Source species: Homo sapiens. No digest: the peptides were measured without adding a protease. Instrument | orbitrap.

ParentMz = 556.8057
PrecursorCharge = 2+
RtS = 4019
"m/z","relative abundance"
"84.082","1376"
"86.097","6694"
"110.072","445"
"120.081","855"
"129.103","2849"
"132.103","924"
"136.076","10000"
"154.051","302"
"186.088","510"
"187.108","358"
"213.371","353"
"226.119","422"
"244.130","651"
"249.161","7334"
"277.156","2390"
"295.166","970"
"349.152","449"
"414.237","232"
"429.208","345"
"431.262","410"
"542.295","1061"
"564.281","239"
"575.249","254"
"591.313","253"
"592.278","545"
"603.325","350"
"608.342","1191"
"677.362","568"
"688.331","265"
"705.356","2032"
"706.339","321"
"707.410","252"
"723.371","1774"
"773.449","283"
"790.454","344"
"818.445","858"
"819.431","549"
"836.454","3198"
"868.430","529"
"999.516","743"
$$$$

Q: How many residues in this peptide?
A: Its length is 9 residues.

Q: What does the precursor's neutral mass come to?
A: That works out to 1111.597 Da: (m/z − 1.00728) × 2.

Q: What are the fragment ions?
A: 132.10 y1 +L | 295.17 y2 +Y | 608.34 y5 +KGQ | 723.37 y6 +D | 836.45 y7 +I | 999.52 y8 +Y | 277.16 b2 +LY | 818.45 b7 | 591.31 y5-NH3 | 705.36 y6-H2O | 706.34 y6-NH3 | 819.43 y7-NH3 | 249.16 a2 | 790.45 a7 | 186.09 int. GQ | 244.13 int. DK | 349.15 int. GQY | 414.24 int. IDKG | 429.21 int. DKGQ | 84.08 imm. K-NH3 | 86.10 imm. L/I | 136.08 imm. Y

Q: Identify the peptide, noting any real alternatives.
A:
* LYIDKGQYL, 99%

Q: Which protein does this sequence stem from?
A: Hemicentin-1 (HMCN1, Q96RW7), residues 1595 to 1603.

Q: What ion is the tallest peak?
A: mz=136.076; ion=imm. Y; description=the immonium ion of tyrosine

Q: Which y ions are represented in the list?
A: y1, y2, y5, y6, y7 and y8.